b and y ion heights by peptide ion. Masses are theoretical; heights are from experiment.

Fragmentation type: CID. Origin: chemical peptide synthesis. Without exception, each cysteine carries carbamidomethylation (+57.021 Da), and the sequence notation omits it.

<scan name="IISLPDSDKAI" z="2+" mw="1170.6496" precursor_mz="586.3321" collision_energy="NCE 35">
<Mz>1058.573 1040.562 969.525 945.489 858.457 841.430 745.373 726.403 648.320 639.371 533.293 529.790 524.344 520.785 485.266 473.248 446.261 429.732 427.292 373.190 331.234 314.207 267.150 227.175 203.139</Mz>
<intensity>2.57 21.70 6.50 85.45 8.81 4.38 99.76 0.75 3.15 3.45 6.65 27.17 2.24 100.00 6.45 10.67 1.96 1.90 13.24 4.19 2.98 13.34 0.39 22.05 3.38</intensity>
<ann>"y10" "b10" "b9" "y9" "y8" "b8" "y7" "b7" "y6" "b6" "y5" "y10^2+" "b5" "b10^2+" "b9^2+" "y9^2+" "y4" "y8^2+" "b4" "y7^2+" "y3" "b3" "y5^2+" "b2" "y2"</ann>
</scan>

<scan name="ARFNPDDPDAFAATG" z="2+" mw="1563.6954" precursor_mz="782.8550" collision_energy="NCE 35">
<Mz>1388.623 1337.564 1317.586 1246.549 1190.496 1099.480 1076.453 1028.443 979.400 913.416 864.373 816.363 749.346 747.336 745.339 701.337 694.815 659.297 652.294 623.778 586.310 550.244 537.267 514.725 489.257 466.230 457.212 375.214 319.161 248.124 228.146</Mz>
<intensity>5.57 0.71 10.98 13.02 0.51 7.44 5.50 3.83 0.19 0.34 1.69 26.07 15.65 1.66 100.00 5.43 81.05 24.89 0.54 5.88 0.47 0.46 0.86 0.04 6.41 1.83 0.15 0.45 0.82 0.78 0.19</intensity>
<ann>"b13" "y13" "b12" "b11" "y12" "b10" "y11" "b9" "y10" "b8" "y9" "b7" "y8" "y14^2+" "b14^2+" "b6" "b13^2+" "b12^2+" "y7" "b11^2+" "b5" "b10^2+" "y6" "b9^2+" "b4" "y5" "b8^2+" "b3" "y4" "y3" "b2"</ann>
</scan>

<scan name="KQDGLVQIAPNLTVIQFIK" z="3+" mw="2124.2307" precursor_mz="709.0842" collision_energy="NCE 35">
<Mz>1590.921 1583.952 1477.837 1378.769 1356.825 1277.721 1243.741 1172.704 1164.637 1075.651 1050.594 999.075 990.070 961.608 953.541 933.528 882.504 877.532 859.994 848.524 795.964 792.480 769.420 747.476 742.945 739.422 689.888 678.916 648.408 641.362 639.364 622.374 586.856 582.822 542.293 538.329 535.324 525.801 481.308 477.274 441.756 429.209 424.766 407.265 385.214 374.242 372.188 321.184 268.166 260.197 257.161 215.108 204.136</Mz>
<intensity>0.03 0.03 0.06 0.09 0.65 0.28 4.54 45.78 0.52 2.25 0.13 0.92 20.86 3.59 48.75 6.73 11.66 0.50 4.09 16.63 6.42 2.28 12.46 9.31 5.10 6.35 9.08 2.12 16.27 9.66 17.26 9.75 100.00 1.81 4.34 0.40 5.98 2.49 0.78 21.95 11.93 0.86 1.06 3.65 3.90 0.36 0.89 0.61 0.17 0.73 0.23 0.11 0.03</intensity>
<ann>"b15" "y14" "b14" "b13" "y12" "b12" "y11" "y10" "b11" "y9" "b10" "y18^2+" "b18^2+" "y8" "b9" "b17^2+" "b8" "y16^2+" "b16^2+" "y7" "b15^2+" "y14^2+" "b7" "y6" "y13^2+" "b14^2+" "b13^2+" "y12^2+" "y5" "b6" "b12^2+" "y11^2+" "y10^2+" "b11^2+" "b5" "y9^2+" "y4" "b10^2+" "y8^2+" "b9^2+" "b8^2+" "b4" "y7^2+" "y3" "b7^2+" "y6^2+" "b3" "b6^2+" "y4^2+" "y2" "b2" "b4^2+" "y3^2+"</ann>
</scan>

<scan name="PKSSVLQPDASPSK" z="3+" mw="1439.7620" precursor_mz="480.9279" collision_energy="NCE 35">
<Mz>1110.579 942.489 837.483 829.405 740.430 701.346 672.362 647.836 612.372 608.314 604.320 604.294 555.793 521.282 512.277 499.287 489.267 471.748 419.245 418.230 415.206 400.219 370.719 351.177 331.198 313.187 306.689 302.650 250.147 245.137 234.145 226.155 209.618 200.613 166.102 157.097 147.113</Mz>
<intensity>0.07 0.25 0.05 2.10 26.42 100.00 0.45 0.53 7.86 1.37 3.42 3.42 0.66 0.34 0.54 3.15 4.43 3.47 1.75 2.90 4.09 0.37 35.82 76.66 1.96 0.61 2.86 0.16 0.09 0.01 0.27 1.36 0.27 0.02 0.02 0.06 0.19</intensity>
<ann>"b11" "y9" "b8" "y8" "b7" "y7" "y13^2+" "b13^2+" "b6" "y12^2+" "b12^2+" "y6" "b11^2+" "y10^2+" "b10^2+" "b5" "y5" "y9^2+" "b8^2+" "y4" "y8^2+" "b4" "b7^2+" "y7^2+" "y3" "b3" "b6^2+" "y6^2+" "b5^2+" "y5^2+" "y2" "b2" "y4^2+" "b4^2+" "y3^2+" "b3^2+" "y1"</ann>
</scan>

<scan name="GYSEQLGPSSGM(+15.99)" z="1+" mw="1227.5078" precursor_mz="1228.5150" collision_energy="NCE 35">
<Mz>1171.494 1063.469 1008.430 1006.448 921.398 919.416 832.384 792.356 735.331 678.309 664.297 565.225 551.213 494.192 437.167 397.139</Mz>
<intensity>0.22 16.58 13.87 27.00 4.63 14.31 1.75 16.03 7.51 6.27 42.02 0.63 100.00 53.86 0.30 1.00</intensity>
<ann>"y11" "b11" "y10" "b10" "y9" "b9" "b8" "y8" "b7" "b6" "y7" "b5" "y6" "y5" "b4" "y4"</ann>
</scan>

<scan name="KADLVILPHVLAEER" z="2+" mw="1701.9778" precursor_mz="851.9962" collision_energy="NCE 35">
<Mz>1574.890 1528.873 1503.853 1399.831 1388.826 1275.742 1270.788 1199.751 1176.674 1086.667 1063.589 987.599 950.505 853.453 787.949 764.940 753.487 752.430 716.394 700.419 694.917 640.403 638.375 617.325 600.379 588.840 543.837 532.298 527.319 504.241 494.303 475.756 433.204 428.250 427.230 425.773 377.247 315.166 304.162</Mz>
<intensity>0.46 1.78 0.83 4.05 4.66 11.34 1.05 1.97 41.26 3.15 38.48 1.24 100.00 0.20 5.13 0.37 35.72 3.76 2.24 0.21 1.60 14.66 0.87 3.87 0.28 0.67 0.11 0.37 9.56 1.86 0.52 0.81 0.66 2.92 0.58 0.11 0.03 2.10 2.46</intensity>
<ann>"y14" "b14" "y13" "b13" "y12" "y11" "b12" "b11" "y10" "b10" "y9" "b9" "y8" "y7" "y14^2+" "b14^2+" "b7" "y13^2+" "y6" "b13^2+" "y12^2+" "b6" "y11^2+" "y5" "b11^2+" "y10^2+" "b10^2+" "y9^2+" "b5" "y4" "b9^2+" "y8^2+" "y3" "b4" "y7^2+" "b8^2+" "b7^2+" "b3" "y2"</ann>
</scan>

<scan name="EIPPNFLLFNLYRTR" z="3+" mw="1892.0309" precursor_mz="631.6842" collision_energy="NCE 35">
<Mz>1082.611 969.526 924.519 882.501 859.967 825.959 809.443 777.433 728.907 671.885 598.351 595.331 551.282 541.809 485.267 411.733 340.187 298.169 276.167 243.134</Mz>
<intensity>0.01 0.01 0.03 0.03 0.03 20.42 0.02 6.22 0.39 0.66 0.99 0.05 100.00 0.55 0.33 0.05 0.03 0.02 0.01 0.76</intensity>
<ann>"y8" "y7" "b8" "y14^2+" "b14^2+" "y13^2+" "b13^2+" "y12^2+" "y11^2+" "y10^2+" "y9^2+" "y4" "b5" "y8^2+" "y7^2+" "y6^2+" "b3" "y4^2+" "y2" "b2"</ann>
</scan>

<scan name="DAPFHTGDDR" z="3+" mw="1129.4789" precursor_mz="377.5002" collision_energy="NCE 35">
<Mz>847.369 726.321 700.301 669.299 568.251 563.242 508.233 478.691 472.715 462.194 431.193 424.188 421.177 405.173 350.654 335.153 290.146 284.124 282.125 231.601 203.090 187.071 175.119</Mz>
<intensity>0.01 0.02 0.16 0.01 0.07 0.36 0.24 0.14 100.00 0.43 0.04 7.08 0.26 0.24 1.30 0.15 1.34 0.26 0.58 0.05 0.09 9.88 0.48</intensity>
<ann>"y7" "b7" "y6" "b6" "b5" "y5" "y9^2+" "b9^2+" "y8^2+" "y4" "b4" "y7^2+" "b8^2+" "y3" "y6^2+" "b6^2+" "y2" "b3" "y5^2+" "y4^2+" "y3^2+" "b2" "y1"</ann>
</scan>

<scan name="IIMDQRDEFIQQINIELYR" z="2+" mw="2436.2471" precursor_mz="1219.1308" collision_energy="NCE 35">
<Mz>1857.953 1744.869 1680.859 1630.826 1565.832 1517.742 1436.790 1389.683 1289.721 1261.625 1176.637 1162.589 1148.541 1106.047 1050.543 1048.579 1040.526 1001.472 994.001 929.480 920.520 918.984 872.429 840.933 815.917 807.436 783.420 759.375 757.403 695.345 693.393 645.364 631.316 601.301 588.822 580.309 574.774 473.243 451.266 358.216 338.182</Mz>
<intensity>14.34 14.11 47.63 20.76 97.51 25.63 78.37 26.61 38.65 31.08 74.27 9.55 19.64 17.48 3.80 43.12 11.44 62.79 3.29 4.13 28.52 16.25 100.00 2.20 4.32 50.20 2.92 6.20 15.59 1.35 18.20 2.23 1.73 2.29 0.62 29.93 0.37 2.22 37.23 1.38 0.47</intensity>
<ann>"b15" "b14" "y13" "b13" "y12" "b12" "y11" "b11" "y10" "b10" "y9" "y18^2+" "b9" "y17^2+" "b17^2+" "y8" "y16^2+" "b8" "b16^2+" "b15^2+" "y7" "y14^2+" "b7" "y13^2+" "b13^2+" "y6" "y12^2+" "b12^2+" "b6" "b11^2+" "y5" "y10^2+" "b10^2+" "b5" "y9^2+" "y4" "b9^2+" "b4" "y3" "b3" "y2"</ann>
</scan>

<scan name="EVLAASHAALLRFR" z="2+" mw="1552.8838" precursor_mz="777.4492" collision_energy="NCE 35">
<Mz>1424.849 1379.779 1325.780 1232.711 1212.696 1141.659 1076.610 1070.622 983.590 963.526 850.442 846.531 779.405 712.928 708.367 704.457 690.393 663.394 616.859 606.852 591.373 571.333 571.309 535.815 492.299 484.277 482.267 478.288 423.769 413.239 390.206 342.202 322.187 229.118</Mz>
<intensity>0.30 39.65 1.01 11.94 7.70 6.16 6.82 10.17 8.51 11.64 9.52 22.42 2.53 100.00 10.26 17.40 29.57 14.32 4.51 23.19 4.79 16.87 16.87 8.70 11.64 5.60 3.47 6.52 2.39 3.69 0.88 20.96 13.68 4.35</intensity>
<ann>"y13" "b13" "y12" "b12" "y11" "y10" "b11" "y9" "y8" "b10" "b9" "y7" "b8" "y13^2+" "b7" "y5" "b13^2+" "y12^2+" "b12^2+" "y11^2+" "y4" "y10^2+" "b6" "y9^2+" "y8^2+" "b5" "b10^2+" "y3" "y7^2+" "b4" "b8^2+" "b3" "y2" "b2"</ann>
</scan>

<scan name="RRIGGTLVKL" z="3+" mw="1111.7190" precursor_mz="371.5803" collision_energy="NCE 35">
<Mz>853.537 800.524 754.468 687.440 641.384 630.419 573.397 540.336 491.319 472.349 427.272 400.766 377.738 359.265 344.224 321.196 315.713 313.210 287.202 260.197 242.161 236.678 213.650 157.108 132.102</Mz>
<intensity>0.33 0.07 1.50 0.20 0.14 0.08 0.12 0.21 83.01 0.43 100.00 0.07 16.42 0.34 0.73 2.13 1.12 0.57 0.28 7.72 0.72 0.13 0.22 0.37 7.66</intensity>
<ann>"b8" "y8" "b7" "y7" "b6" "y6" "y5" "b5" "b9^2+" "y4" "b8^2+" "y8^2+" "b7^2+" "y3" "y7^2+" "b6^2+" "y6^2+" "b2" "y5^2+" "y2" "b4^2+" "y4^2+" "b3^2+" "b2^2+" "y1"</ann>
</scan>

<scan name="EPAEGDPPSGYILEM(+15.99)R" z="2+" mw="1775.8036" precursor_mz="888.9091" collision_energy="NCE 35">
<Mz>1602.699 1550.716 1479.678 1455.664 1350.636 1326.621 1293.614 1213.537 1178.587 1100.453 1081.535 984.482 937.390 897.450 880.368 840.428 824.388 793.336 775.861 740.343 696.284 677.365 647.311 599.231 589.797 564.281 541.271 484.204 451.197 427.182 322.154 298.140</Mz>
<intensity>0.23 0.33 0.52 1.46 8.87 1.31 4.12 1.94 100.00 1.45 9.95 2.68 0.42 4.06 3.30 3.49 5.22 0.69 3.80 4.75 0.73 6.79 0.51 9.69 72.90 13.38 0.46 0.78 7.24 0.70 3.11 0.19</intensity>
<ann>"b15" "y14" "y13" "b14" "y12" "b13" "y11" "b12" "y10" "b11" "y9" "y8" "b10" "y7" "b9" "y6" "y15^2+" "b8" "y14^2+" "y13^2+" "b7" "y5" "y11^2+" "b6" "y10^2+" "y4" "y9^2+" "b5" "y3" "b4" "y2" "b3"</ann>
</scan>

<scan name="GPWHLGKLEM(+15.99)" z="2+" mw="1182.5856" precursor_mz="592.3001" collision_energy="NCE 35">
<Mz>1029.519 1018.547 889.504 843.439 776.420 706.380 648.325 536.275 515.263 509.777 478.220 445.256 422.223 408.180 341.161 324.666 297.152 296.156 295.096 166.053</Mz>
<intensity>13.17 54.54 22.58 82.91 24.39 100.00 28.03 31.42 51.66 72.75 55.32 6.60 47.73 17.36 22.73 2.55 8.62 3.76 13.66 1.23</intensity>
<ann>"y8" "b9" "b8" "y7" "b7" "y6" "b6" "y4" "y8^2+" "b9^2+" "b4" "b8^2+" "y7^2+" "y3" "b3" "b6^2+" "y5^2+" "b5^2+" "y2" "y1"</ann>
</scan>